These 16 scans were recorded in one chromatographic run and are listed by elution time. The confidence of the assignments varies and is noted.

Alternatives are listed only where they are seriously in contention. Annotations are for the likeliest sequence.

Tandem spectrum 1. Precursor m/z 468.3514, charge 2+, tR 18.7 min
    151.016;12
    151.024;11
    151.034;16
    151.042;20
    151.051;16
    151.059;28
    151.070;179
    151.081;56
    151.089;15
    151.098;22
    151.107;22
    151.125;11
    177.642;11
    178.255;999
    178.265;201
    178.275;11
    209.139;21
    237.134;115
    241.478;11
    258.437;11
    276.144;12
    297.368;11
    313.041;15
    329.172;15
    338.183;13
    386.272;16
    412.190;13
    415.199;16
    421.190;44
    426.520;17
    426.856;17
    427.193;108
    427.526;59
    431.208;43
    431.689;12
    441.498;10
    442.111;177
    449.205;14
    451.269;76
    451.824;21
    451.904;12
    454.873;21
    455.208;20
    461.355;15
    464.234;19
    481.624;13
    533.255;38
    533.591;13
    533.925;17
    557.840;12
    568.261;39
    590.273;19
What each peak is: no ion series assigned
Proposed peptide: none found

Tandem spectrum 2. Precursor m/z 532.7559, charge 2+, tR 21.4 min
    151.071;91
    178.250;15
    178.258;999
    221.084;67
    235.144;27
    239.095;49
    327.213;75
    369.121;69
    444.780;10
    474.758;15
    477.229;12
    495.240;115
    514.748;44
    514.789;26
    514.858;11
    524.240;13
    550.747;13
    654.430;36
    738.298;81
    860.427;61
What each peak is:
* 495.240 = b9++
* 738.298 = y7
* 327.213 = b3
* 860.427 = b8
* 524.240 = parent-NH3++
Proposed peptide: GIRPSTTM(+15.99)EG
Confidence: fair, 80%

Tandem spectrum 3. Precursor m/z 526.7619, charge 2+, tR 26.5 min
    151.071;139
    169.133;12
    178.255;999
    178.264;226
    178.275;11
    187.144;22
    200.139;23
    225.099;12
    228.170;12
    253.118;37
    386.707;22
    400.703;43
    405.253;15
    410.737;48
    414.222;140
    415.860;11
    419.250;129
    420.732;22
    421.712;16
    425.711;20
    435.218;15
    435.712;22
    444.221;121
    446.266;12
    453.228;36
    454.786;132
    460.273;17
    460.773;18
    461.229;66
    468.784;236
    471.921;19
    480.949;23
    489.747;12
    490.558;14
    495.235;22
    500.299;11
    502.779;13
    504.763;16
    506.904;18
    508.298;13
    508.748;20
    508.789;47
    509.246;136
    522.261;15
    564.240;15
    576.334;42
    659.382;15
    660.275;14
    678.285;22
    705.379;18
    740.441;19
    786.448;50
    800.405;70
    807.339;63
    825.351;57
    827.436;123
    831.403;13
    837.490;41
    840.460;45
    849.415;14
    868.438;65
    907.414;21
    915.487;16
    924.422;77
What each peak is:
* 444.221 = b8++
* 924.422 = y8
* 800.405 = b7
* 807.339 = y7-H2O
* 825.351 = y7
* 400.703 = b7++
* 253.118 = y2
* 678.285 = y6
* 435.712 = b8-NH3++
* 564.240 = y5
* 435.218 = b8-H2O++
* 660.275 = y6-H2O
* 228.170 = b2
Proposed peptide: KVFNSSHSF
Confidence: good, 90%
Precursor error: +0.5 ppm; Order taken from the database: S5-H7

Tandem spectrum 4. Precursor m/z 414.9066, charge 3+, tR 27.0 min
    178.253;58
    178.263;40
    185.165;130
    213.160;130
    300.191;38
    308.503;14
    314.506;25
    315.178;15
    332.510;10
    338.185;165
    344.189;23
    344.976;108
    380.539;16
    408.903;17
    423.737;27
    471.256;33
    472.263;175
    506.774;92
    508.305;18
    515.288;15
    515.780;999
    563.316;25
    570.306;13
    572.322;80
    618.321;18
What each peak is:
* 515.780 = y10++
* 472.263 = y9++
* 185.165 = a2
* 213.160 = b2
* 506.774 = y10-H2O++
* 572.322 = y11++
* 300.191 = b3
* 423.737 = y8++
* 563.316 = y11-H2O++
* 344.189 = y10+++
* 408.903 = parent-H2O+++
* 315.178 = y9+++
Proposed peptide: VLSPADKTNVKA
Confidence: good, 90%
Precursor error: +0.0 ppm; Order taken from the database: A5-A12

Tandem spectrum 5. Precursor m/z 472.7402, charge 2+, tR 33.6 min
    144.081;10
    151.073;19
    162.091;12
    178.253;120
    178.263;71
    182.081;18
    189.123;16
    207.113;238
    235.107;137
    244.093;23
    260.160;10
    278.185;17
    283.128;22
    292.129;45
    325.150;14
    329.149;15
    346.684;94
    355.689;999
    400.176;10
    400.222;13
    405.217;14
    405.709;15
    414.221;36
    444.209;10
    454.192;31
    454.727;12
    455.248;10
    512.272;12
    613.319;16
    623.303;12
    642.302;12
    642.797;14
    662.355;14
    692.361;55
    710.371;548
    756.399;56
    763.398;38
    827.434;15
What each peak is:
* 355.689 = y6++
* 710.371 = y6
* 207.113 = a2
* 235.107 = b2
* 346.684 = y6-H2O++
* 692.361 = y6-H2O
* 763.398 = b7
* 283.128 = y2
* 182.081 = y1
* 613.319 = y5
* 662.355 = b6
* 512.272 = y4
Proposed peptide: SFPTTKTY
Confidence: firm, 99%
Precursor error: +0.8 ppm; Order taken from the database: S1-F2, T5-K6

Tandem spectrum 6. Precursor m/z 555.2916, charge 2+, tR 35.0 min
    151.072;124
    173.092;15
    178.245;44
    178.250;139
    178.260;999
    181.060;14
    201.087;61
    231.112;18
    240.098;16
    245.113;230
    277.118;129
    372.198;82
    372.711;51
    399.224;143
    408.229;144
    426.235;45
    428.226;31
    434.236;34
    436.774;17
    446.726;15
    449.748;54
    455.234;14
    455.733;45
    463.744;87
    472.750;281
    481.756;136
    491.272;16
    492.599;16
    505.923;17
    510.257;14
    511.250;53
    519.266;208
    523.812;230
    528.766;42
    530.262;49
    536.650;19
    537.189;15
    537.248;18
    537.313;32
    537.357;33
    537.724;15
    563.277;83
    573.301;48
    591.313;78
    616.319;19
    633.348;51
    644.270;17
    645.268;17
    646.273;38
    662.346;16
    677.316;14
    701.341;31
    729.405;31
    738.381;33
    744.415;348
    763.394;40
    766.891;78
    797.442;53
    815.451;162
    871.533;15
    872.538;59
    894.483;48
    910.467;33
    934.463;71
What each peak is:
* 744.415 = b6
* 472.750 = b8++
* 519.266 = b4
* 815.451 = b7
* 408.229 = b7++
* 399.224 = b7-H2O++
* 277.118 = y2-H2O
* 463.744 = b8-H2O++
* 372.198 = b3
* 591.313 = y5
* 797.442 = b7-H2O
* 372.711 = b6++
* 573.301 = y5-H2O
* 894.483 = y7
* 426.235 = internal-PKAE
* 738.381 = y6
* 616.319 = b5
* 491.272 = a4
Proposed peptide: SQRFPKAEF
Confidence: firm, 99%
Precursor error: +1.9 ppm; Order taken from the database: S1-Q2

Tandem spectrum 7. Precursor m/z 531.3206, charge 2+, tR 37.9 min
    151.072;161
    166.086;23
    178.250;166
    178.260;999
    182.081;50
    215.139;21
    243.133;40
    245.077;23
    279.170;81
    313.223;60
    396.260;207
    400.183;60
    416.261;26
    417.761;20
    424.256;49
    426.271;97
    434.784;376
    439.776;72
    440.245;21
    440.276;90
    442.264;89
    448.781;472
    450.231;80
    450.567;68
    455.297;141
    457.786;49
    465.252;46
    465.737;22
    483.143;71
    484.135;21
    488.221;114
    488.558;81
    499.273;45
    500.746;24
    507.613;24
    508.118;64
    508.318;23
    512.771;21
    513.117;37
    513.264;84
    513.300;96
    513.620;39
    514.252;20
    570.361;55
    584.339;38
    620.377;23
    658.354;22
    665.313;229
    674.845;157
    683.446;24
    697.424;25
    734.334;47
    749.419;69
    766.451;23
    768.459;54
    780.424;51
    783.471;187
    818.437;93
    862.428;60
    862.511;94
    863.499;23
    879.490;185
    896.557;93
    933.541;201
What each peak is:
* 448.781 = b8++
* 933.541 = y8
* 783.471 = b7
* 455.297 = internal-KNVL
* 862.511 = y7
* 896.557 = b8
* 442.264 = b4
* 279.170 = y2
* 439.776 = b8-H2O++
* 749.419 = y6
* 313.223 = b3
* 570.361 = b5
* 424.256 = b4-H2O
* 166.086 = y1
* 620.377 = y5
* 766.451 = b7-NH3
Proposed peptide: KAIEKNVLF
Confidence: firm, 99%
Precursor error: -1.3 ppm; Order taken from the database: N6-V7

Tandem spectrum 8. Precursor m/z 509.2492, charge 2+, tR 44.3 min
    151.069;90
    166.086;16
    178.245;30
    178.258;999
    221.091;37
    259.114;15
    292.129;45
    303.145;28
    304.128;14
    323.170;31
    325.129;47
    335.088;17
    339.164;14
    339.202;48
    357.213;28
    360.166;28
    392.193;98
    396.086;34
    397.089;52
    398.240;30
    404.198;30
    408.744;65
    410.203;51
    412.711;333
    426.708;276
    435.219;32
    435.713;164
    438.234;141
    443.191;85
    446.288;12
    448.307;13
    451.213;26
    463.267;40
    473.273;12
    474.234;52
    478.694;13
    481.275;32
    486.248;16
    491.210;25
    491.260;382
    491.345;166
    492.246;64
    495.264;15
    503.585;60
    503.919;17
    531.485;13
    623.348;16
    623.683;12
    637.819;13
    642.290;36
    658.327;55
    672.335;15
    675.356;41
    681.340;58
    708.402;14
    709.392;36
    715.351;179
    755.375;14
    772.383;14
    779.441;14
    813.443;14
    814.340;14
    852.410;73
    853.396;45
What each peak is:
* 426.708 = b7++
* 715.351 = b6
* 852.410 = b7
* 658.327 = b5
* 303.145 = y2
* 360.166 = y3
* 166.086 = y1
* 495.264 = b4
* 339.164 = b3
Proposed peptide: (-17.03)-QINRYGHF
Confidence: firm, 99%
Precursor error: +1.0 ppm; Order taken from the database: Q1-N3

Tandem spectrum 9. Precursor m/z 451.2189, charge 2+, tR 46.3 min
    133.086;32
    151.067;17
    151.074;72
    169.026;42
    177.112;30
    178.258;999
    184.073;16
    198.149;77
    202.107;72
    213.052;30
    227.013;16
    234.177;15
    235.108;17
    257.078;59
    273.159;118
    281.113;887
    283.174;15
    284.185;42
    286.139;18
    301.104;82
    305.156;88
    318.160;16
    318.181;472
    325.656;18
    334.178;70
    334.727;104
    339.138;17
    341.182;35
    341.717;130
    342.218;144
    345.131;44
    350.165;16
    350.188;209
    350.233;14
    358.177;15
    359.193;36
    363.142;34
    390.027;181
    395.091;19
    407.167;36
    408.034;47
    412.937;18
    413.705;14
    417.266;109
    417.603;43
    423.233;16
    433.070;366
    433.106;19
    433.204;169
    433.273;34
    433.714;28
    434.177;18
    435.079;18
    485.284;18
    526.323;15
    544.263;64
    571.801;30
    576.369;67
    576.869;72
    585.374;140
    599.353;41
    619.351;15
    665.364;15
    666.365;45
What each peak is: no ion series assigned
Proposed peptide: unidentified

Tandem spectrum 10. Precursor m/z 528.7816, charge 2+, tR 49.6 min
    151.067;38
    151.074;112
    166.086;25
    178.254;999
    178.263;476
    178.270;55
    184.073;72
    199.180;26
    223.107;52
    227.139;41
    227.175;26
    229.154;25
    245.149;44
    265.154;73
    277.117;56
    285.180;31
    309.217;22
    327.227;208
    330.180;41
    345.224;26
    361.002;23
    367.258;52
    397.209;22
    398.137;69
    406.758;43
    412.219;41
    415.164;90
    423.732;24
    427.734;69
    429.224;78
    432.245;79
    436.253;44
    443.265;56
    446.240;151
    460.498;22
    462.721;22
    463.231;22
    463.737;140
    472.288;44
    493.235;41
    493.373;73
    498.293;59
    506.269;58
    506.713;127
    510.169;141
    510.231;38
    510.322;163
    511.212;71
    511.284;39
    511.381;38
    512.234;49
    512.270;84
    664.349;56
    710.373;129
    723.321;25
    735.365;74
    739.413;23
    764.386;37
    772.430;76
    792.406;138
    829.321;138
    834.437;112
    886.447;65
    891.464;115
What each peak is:
* 446.240 = b4
* 792.406 = b7
* 265.154 = y2
* 886.447 = y7
* 664.349 = b6
* 166.086 = y1
* 739.413 = y6
Proposed peptide: VAM(+15.99)KFAQVF
Confidence: good, 90%
Precursor error: +1.2 ppm; Order taken from the database: V1-A2, F5-A6

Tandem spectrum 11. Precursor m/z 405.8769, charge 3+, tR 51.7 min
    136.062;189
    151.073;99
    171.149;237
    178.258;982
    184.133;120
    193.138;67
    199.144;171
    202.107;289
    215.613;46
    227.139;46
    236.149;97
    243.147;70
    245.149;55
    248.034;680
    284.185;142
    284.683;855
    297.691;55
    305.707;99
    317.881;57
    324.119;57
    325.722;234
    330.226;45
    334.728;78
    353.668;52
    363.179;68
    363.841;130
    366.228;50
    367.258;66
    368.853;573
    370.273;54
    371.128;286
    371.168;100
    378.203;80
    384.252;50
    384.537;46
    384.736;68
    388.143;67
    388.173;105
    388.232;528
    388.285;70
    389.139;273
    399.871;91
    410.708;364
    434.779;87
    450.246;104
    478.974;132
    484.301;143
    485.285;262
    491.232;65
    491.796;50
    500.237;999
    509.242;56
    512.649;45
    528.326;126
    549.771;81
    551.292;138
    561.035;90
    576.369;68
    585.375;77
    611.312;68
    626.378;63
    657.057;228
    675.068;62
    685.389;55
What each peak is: no ion series assigned
Proposed peptide: no reliable match

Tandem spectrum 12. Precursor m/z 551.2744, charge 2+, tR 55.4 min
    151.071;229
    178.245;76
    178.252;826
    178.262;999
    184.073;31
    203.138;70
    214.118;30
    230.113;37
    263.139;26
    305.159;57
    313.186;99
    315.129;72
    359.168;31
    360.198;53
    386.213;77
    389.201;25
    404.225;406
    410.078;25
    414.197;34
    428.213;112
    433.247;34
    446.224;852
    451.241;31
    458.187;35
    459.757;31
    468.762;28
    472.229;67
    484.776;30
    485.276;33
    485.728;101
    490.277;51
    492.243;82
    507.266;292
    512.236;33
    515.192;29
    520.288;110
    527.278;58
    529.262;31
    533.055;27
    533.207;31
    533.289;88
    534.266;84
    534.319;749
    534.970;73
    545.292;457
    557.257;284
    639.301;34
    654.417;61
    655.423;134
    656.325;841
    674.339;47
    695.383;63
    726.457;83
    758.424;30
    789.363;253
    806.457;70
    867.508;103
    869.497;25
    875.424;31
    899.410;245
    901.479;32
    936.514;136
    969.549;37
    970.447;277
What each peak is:
* 446.224 = y5
* 656.325 = b6
* 545.292 = y6
* 557.257 = b5
* 970.447 = b10
* 789.363 = y8
* 899.410 = b9
* 428.213 = b4
* 313.186 = b3
* 315.129 = internal-GGEA
* 203.138 = y2
* 527.278 = y6-H2O
* 674.339 = y7
* 458.187 = internal-NVDE
* 639.301 = b6-NH3
* 529.262 = a5
* 214.118 = b2
* 389.201 = y4
Proposed peptide: VNVDEVGGEAL
Confidence: firm, 99%
Precursor error: -0.7 ppm; Order taken from the database: V1-N2, G8-E9

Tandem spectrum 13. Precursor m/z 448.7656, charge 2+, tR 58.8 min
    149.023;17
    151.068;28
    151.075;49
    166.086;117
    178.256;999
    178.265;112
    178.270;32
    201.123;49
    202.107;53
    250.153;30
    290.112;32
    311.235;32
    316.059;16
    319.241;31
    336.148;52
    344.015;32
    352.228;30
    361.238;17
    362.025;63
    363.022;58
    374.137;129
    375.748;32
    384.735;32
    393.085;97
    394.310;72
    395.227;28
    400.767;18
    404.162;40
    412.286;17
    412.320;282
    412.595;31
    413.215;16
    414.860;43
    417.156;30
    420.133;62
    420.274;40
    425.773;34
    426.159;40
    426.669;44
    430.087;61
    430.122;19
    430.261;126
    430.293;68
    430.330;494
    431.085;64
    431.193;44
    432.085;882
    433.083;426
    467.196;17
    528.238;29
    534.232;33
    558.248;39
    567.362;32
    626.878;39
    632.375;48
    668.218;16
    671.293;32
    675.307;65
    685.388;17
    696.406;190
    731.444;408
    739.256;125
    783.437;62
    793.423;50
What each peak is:
* 731.444 = b7
* 696.406 = y6
* 166.086 = y1
* 783.437 = y7
* 201.123 = b2
* 632.375 = b6
Proposed peptide: LSGKVFVF
Confidence: good, 85%
Precursor error: -0.1 ppm; Order taken from the database: G3-F6

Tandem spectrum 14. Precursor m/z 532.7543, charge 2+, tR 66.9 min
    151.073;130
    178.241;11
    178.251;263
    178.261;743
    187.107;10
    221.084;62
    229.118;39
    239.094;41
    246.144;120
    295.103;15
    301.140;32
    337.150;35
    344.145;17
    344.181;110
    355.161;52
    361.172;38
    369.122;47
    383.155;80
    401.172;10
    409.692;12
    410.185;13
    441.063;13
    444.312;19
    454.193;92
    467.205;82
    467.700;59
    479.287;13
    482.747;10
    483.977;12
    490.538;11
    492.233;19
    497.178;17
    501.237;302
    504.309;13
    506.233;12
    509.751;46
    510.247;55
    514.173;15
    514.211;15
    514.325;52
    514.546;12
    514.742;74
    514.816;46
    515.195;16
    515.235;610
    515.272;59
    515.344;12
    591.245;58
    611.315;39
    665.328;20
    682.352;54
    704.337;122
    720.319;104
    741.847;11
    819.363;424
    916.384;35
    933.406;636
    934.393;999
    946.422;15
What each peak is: no ion series assigned
Proposed peptide: unknown

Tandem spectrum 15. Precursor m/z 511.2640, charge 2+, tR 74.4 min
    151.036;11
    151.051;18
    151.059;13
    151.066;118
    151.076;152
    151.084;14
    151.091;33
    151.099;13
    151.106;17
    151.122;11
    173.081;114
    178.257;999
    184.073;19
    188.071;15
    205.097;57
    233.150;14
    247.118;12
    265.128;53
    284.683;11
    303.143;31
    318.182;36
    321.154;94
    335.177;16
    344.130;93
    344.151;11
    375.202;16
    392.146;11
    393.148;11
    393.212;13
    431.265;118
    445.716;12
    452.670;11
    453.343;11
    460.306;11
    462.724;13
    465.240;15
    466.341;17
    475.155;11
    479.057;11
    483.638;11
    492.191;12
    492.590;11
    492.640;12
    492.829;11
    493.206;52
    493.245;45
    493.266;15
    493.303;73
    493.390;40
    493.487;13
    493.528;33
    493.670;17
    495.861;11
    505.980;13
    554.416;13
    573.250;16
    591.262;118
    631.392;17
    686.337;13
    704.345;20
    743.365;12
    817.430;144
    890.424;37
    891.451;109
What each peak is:
* 817.430 = b8
* 431.265 = y3
* 591.262 = b6
* 205.097 = y1
* 318.182 = y2
* 704.345 = b7
* 573.250 = b6-H2O
* 686.337 = b7-H2O
* 492.191 = b5
Proposed peptide: SSDTTVLIW
Confidence: firm, 99%
Precursor error: +0.7 ppm; Order taken from the database: S1-T5

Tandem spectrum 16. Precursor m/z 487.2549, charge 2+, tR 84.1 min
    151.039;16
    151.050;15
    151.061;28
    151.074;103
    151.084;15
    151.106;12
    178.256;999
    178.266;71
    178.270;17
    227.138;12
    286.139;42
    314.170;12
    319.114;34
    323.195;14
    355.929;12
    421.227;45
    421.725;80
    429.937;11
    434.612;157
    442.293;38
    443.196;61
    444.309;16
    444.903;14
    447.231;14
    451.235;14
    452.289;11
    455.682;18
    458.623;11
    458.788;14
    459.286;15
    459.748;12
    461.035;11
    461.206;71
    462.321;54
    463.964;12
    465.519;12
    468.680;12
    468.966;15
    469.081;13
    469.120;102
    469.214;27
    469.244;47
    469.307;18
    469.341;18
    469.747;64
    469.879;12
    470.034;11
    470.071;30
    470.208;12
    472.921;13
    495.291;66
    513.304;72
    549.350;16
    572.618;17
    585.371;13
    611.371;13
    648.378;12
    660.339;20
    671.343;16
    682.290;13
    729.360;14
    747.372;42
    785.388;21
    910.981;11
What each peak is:
* 513.304 = y5
* 461.206 = b4
* 443.196 = b4-H2O
* 286.139 = y3-NH3
* 747.372 = y7
* 785.388 = b7
* 660.339 = y6
* 671.343 = b6
* 729.360 = y7-H2O
* 314.170 = b3
* 227.138 = b2
Proposed peptide: (+42.01)-ALSM(+15.99)PLNGL
Confidence: good, 90%
Precursor error: +0.2 ppm; Order taken from the database: A1-L2, P5-L6, G8-L9

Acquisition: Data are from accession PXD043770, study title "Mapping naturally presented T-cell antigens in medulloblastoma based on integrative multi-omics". The sample derives from Homo sapiens. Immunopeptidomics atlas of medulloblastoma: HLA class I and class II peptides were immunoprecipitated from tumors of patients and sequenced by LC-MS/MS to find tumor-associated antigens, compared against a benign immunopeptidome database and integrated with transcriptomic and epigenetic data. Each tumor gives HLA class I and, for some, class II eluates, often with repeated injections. Sample details: material: brain tumor tissue; clinical group: medulloblastoma; extract: HLA class I immunoprecipitation (W6/32). The analysis was done without digesting the sample with a protease. Instrument: Orbitrap Fusion Lumos; fragmentation: CID.